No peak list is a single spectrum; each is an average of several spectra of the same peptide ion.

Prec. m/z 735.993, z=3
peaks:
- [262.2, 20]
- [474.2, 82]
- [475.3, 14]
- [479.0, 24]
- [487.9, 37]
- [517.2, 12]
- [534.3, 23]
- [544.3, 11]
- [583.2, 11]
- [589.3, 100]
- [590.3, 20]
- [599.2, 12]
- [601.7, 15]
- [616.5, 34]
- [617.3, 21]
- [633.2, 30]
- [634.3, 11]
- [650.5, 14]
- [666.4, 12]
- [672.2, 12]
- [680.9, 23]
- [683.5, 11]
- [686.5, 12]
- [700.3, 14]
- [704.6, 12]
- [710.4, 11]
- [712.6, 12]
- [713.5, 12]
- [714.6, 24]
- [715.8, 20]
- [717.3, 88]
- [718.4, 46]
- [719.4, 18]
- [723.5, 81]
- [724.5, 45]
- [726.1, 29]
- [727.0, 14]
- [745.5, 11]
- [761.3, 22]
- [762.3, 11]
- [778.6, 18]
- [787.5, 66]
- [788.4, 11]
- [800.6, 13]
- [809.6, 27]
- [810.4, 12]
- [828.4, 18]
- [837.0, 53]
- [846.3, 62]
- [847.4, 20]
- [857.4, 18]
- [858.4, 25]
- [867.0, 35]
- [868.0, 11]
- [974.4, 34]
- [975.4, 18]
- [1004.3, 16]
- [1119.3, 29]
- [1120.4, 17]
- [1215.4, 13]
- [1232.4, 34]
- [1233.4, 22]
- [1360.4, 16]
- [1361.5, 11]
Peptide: TNNGFVQNEDIQEQDPDSR
Probability correct: 0.99
Mods: none; Chemical formula: C89H136N28O38; Calculated mass: 2204.9570 Da; Organism: Rattus norvegicus; Order not fixed by the main ion series: T1-F5, P16-D17, S18-R19
Assigned peaks:
- 589.3: y5
- 717.3: y6
- 474.2: y4
- 723.5: y12++
- 787.5: y13++
- 846.3: y7
- 837.0: y14++
- 718.4: y6 isotope
- 487.9: y8++
- 867.0: b15++
- 616.5: b11++
- 1232.4: b11
- 974.4: y8
- 633.2: b6
- 1119.3: b10
- 809.6: b14++
- 680.9: b12++
- 534.3: b5
- 761.3: b7
- 1233.4: b11 isotope
- 590.3: y5 isotope
- 262.2: y2
- 975.4: y8 isotope
- 857.4: b8-H2O
- 1120.4: b10 isotope
- 1004.3: b9
- 601.7: y10++
- 475.3: y4 isotope
- 666.4: y11++
- 517.2: b5-NH3
- 544.3: y9++
- 634.3: b6 isotope
- 745.5: b13++
- 762.3: b7 isotope

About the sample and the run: The origin of the sample is Rattus norvegicus. Fragmentation = CID. The fragment scans are low resolution (about ±0.5 m/z).